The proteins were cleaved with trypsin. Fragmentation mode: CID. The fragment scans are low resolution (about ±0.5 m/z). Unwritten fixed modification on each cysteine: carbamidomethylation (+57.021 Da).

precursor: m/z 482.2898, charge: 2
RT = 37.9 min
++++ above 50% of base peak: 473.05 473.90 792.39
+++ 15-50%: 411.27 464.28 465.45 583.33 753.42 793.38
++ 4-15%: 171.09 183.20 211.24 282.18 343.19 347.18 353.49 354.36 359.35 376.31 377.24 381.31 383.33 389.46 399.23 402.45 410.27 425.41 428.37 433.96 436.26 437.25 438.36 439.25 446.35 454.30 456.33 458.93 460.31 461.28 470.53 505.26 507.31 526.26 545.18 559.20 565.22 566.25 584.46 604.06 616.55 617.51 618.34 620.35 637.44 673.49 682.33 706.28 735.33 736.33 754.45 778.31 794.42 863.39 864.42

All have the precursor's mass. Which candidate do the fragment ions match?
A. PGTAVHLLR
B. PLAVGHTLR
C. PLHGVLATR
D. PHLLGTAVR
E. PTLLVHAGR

B

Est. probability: 99%
Ions assigned: a2 (183.20), b2 (211.24), b3 (282.18), y7^2 (377.24), b4 (381.31), y8^2 (433.96), b5 (438.36), prec-H2O^2 (473.05), y4 (526.26), y5-H2O (565.22), y5 (583.33), y5+i (584.46), y6 (682.33), y7-H2O (735.33), y7-NH3 (736.33), y7 (753.42), y7+i (754.45)